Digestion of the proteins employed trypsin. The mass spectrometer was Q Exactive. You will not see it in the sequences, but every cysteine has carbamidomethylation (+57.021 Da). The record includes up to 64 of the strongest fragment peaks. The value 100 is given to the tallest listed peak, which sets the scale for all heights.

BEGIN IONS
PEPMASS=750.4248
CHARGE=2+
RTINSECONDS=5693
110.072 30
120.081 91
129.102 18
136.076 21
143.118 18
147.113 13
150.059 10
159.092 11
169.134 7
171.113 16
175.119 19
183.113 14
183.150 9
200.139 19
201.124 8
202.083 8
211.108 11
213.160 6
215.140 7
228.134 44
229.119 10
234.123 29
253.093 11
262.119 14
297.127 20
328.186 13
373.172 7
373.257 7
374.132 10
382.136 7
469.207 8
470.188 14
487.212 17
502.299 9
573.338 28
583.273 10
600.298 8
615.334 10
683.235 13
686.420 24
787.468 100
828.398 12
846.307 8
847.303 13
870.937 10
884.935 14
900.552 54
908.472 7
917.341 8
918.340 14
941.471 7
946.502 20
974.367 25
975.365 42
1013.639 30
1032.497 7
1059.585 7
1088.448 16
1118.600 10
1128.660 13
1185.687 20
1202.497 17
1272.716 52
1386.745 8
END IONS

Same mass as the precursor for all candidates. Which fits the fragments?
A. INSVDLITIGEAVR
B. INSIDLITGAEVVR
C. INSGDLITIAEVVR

Selected: C, INSGDLITIAEVVR. Ion matches (b and y): 5 for A, 8 for B and 15 for C.

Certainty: 0.99
Labelled peaks: 175.119: y1 +R, 373.257: y3 +VV, 502.299: y4 +E, 573.338: y5 +A, 686.420: y6 +I, 787.468: y7 +T, 900.552: y8 +I, 1013.639: y9 +L, 1128.660: y10 +D, 1185.687: y11 +G, 1272.716: y12 +S, 1386.745: y13 +N, 228.134: b2 +IN, 487.212: b5 +SGD, 600.298: b6 +L, 211.108: b2-17, 469.207: b5-18, 470.188: b5-17, 583.273: b6-17, 200.139: a2, 201.124: int. DL-28, 202.083: int. NS, 215.140: int. IT, 229.119: int. DL, 328.186: int. EVV, 373.172: int. SGDL, 374.132: int. NSGD